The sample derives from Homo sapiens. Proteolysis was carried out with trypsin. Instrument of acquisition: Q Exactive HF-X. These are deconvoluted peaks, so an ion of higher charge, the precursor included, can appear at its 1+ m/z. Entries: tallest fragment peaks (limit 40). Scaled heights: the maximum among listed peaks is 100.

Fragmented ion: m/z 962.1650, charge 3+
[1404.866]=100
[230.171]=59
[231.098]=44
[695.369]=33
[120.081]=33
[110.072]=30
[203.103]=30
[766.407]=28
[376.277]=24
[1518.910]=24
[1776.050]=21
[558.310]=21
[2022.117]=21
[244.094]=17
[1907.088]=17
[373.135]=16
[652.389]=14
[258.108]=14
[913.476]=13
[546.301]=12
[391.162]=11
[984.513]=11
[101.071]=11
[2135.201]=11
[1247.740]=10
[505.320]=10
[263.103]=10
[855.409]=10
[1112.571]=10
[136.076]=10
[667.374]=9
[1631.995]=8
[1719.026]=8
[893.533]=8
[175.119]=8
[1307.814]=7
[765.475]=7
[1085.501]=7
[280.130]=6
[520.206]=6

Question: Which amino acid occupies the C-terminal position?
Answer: Lysine (K)

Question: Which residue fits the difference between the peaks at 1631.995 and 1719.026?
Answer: The distance between the peaks is 87.031, which fits the residue mass of serine (S), 87.032.

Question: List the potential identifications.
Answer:
* TEFDQEIDMGSLNPGK[+229.1629]QLFEK[+229.1629] (confidence 0.99)

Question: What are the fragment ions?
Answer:
- 376.277: y1
- 505.320: y2
- 652.389: y3
- 765.475: y4
- 893.533: y5
- 1307.814: y7
- 1404.866: y8
- 1518.910: y9
- 1631.995: y10
- 1719.026: y11
- 1776.050: y12
- 1907.088: y13
- 2022.117: y14
- 2135.201: y15
- 231.098: b2
- 203.103: a2
- 244.094: int DQ
- 258.108: int QE
- 263.103: int FD
- 373.135: int DQE
- 391.162: int FDQ
- 520.206: int EFDQ
- 101.071: Q immonium
- 120.081: F immonium
- 230.171: whole tag

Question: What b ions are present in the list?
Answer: b2.

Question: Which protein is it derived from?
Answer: Hexokinase-2 (HK2, P52789), residues 275 to 295.

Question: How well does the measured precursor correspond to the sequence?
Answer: The calculated m/z equals 962.1649; accordingly, the error equals +0.1 ppm.